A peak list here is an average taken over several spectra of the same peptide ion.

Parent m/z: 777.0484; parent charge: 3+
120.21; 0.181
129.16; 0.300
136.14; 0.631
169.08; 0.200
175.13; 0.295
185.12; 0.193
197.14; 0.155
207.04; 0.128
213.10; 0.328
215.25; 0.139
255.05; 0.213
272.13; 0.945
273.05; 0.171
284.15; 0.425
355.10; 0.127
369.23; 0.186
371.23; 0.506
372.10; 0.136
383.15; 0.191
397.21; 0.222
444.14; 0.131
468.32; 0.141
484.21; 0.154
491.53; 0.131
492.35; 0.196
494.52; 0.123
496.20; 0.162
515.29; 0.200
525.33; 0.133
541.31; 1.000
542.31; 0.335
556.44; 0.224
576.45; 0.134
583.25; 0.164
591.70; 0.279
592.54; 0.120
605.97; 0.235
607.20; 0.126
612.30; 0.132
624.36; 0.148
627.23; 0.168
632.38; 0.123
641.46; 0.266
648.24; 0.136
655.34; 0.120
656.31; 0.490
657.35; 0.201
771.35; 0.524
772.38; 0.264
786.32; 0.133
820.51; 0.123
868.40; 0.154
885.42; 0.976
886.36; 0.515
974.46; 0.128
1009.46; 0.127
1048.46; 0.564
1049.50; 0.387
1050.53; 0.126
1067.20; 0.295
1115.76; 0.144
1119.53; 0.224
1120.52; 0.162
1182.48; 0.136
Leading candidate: VPDALKSPTGDEAYNDN[+0.9840]GLVPR, probability 98%
Modifications: deamidation on N17
Elemental formula: C100H157N27O37
Bonds covered: 16 of 21
Order not fixed by the main ion series: S7-E12
Peaks accounted for: y1+ = 175.13; y2+ = 272.13; y3+ = 371.23; y4+ = 484.21; y5+ = 541.31; y6+ = 656.31; y7+ = 771.35; y8+ = 885.42; y9+ = 1048.46; y10+ = 1119.53; y18++ = 974.46; y19++ = 1009.46; y20++ = 1067.20; y21++ = 1115.76; b2+ = 197.14; b4+ = 383.15; b5+ = 496.20; b6+ = 624.36; b12++ = 605.97; b13++ = 641.46; y8-NH3+ = 868.40; b13-H2O++ = 632.38; a2+ = 169.08; a3+ = 284.15; imm(Y) = 136.14; y3+ iso1 = 372.10; y5+ iso1 = 542.31; y6+ iso1 = 657.35; y7+ iso1 = 772.38; y8+ iso1 = 886.36; y9+ iso1 = 1049.50; y10+ iso1 = 1120.52

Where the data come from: Sample species: Zea mays. The data were collected using HCD fragmentation. Fragment m/z values are accurate only to about 0.5.